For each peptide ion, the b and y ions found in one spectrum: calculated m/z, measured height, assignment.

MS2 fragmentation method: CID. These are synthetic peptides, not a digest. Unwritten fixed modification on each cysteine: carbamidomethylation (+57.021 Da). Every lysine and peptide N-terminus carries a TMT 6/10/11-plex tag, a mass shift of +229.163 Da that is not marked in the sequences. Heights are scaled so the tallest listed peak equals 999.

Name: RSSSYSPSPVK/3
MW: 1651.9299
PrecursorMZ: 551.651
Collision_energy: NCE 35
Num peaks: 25
286.702 562 y3++
324.187 31 b4++
330.218 62 y4++
376.276 468 y1
378.744 219 y5++
405.719 94 b5++
422.260 62 y6++
449.235 468 b6++
473.303 94 b2
475.344 281 y2
497.761 437 b7++
503.792 156 y7++
541.277 999 b8++
572.397 780 y3
589.804 125 b9++
590.824 31 y9++
634.340 31 y10++
639.338 125 b10++
647.367 156 b4
659.429 219 y4
756.482 250 y5
810.431 62 b5
843.514 31 y6
897.463 219 b6
1081.548 94 b8

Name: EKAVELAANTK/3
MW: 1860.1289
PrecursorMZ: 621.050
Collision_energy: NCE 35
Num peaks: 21
358.739 10 b2++
359.213 20 b1
376.276 80 y1
394.258 30 b3++
443.792 50 b4++
477.323 50 y2
508.313 160 b5++
564.855 140 b6++
573.340 20 y9++
591.366 110 y3
600.374 999 b7++
635.892 160 b8++
662.403 120 y4
692.914 90 b9++
716.471 20 b2
733.441 80 y5
743.438 40 b10++
751.969 30 y10++
846.525 70 y6
975.567 20 y7
1015.619 10 b5

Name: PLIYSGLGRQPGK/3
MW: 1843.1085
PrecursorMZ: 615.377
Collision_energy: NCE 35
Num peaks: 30
188.642 11 y1++
265.679 57 y3++
376.276 193 y1
407.758 34 y5++
433.297 125 y2
436.269 34 y6++
440.307 182 b2
492.811 23 y7++
521.322 193 y8++
530.350 534 y3
553.391 284 b3
564.838 170 y9++
593.861 999 b9++
646.370 409 y10++
658.409 261 y4
702.912 204 y11++
706.417 57 b11++
716.454 114 b4
734.927 34 b12++
759.454 102 y12++
803.486 68 b5
814.510 45 y5
860.508 114 b6
871.531 45 y6
973.592 79 b7
984.615 11 y7
1030.613 79 b8
1128.669 23 y9
1314.773 11 b10
1404.816 11 y11

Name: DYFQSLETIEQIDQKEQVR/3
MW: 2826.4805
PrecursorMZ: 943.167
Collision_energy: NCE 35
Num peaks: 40
345.197 110 b1
402.246 100 y3
444.777 20 y5++
508.260 120 b2
508.806 999 y6++
531.289 70 y4
566.320 50 y7++
622.862 50 y8++
655.329 220 b3
686.891 200 y9++
751.412 40 y10++
783.387 290 b4
807.954 50 y11++
858.478 290 y12++
870.419 210 b5
888.546 60 y5
922.999 60 y13++
979.541 80 y14++
983.504 150 b6
1016.605 190 y6
1023.057 220 y15++
1087.087 50 y16++
1112.546 250 b7
1131.632 220 y7
1149.107 120 b15++
1160.621 200 y17++
1213.594 320 b8
1242.153 320 y18++
1244.716 110 y8
1277.657 130 b17++
1326.678 260 b9
1372.775 60 y9
1455.720 120 b10
1501.817 90 y10
1583.779 40 b11
1614.901 20 y11
1696.863 20 b12
1715.949 20 y12
1811.890 190 b13
1844.992 10 y13